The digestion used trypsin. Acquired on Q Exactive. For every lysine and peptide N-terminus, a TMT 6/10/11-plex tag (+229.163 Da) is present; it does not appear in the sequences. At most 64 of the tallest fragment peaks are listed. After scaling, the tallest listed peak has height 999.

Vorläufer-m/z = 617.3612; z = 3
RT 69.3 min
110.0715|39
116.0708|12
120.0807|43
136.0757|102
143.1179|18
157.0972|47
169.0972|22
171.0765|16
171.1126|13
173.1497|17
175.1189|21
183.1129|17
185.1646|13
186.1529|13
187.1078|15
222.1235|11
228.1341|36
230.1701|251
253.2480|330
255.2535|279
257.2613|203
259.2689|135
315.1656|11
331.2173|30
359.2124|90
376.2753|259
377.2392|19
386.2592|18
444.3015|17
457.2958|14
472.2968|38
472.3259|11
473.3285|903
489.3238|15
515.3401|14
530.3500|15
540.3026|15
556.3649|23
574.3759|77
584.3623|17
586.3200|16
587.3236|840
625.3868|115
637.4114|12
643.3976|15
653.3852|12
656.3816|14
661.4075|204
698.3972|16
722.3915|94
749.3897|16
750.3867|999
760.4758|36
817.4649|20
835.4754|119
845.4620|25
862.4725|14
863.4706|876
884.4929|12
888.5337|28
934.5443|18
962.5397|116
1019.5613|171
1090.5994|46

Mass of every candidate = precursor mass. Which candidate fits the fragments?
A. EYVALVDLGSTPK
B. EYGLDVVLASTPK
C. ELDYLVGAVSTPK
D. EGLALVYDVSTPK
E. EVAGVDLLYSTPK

Candidate C.

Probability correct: 99%
Explained peaks: y1 at 376.2753, y2 at 473.3285, y3 at 574.3759, y4 at 661.4075, y5 at 760.4758, y7 at 888.5337, b1 at 359.2124, b2 at 472.2968, b3 at 587.3236, b4 at 750.3867, b5 at 863.4706, b6 at 962.5397, b7 at 1019.5613, b8 at 1090.5994, y3-H2O at 556.3649, y4-H2O at 643.3976, b5-H2O at 845.4620, a1 at 331.2173, a2 at 444.3015, a4 at 722.3915, a5 at 835.4754, a6 at 934.5443, int(AV-CO) at 143.1179, int(VG) at 157.0972, int(VS-H2O) at 169.0972, int(AV) at 171.1126, int(VS) at 187.1078, int(VGA) at 228.1341, int(GAVS) at 315.1656, imm. Y at 136.0757, whole tag at 230.1701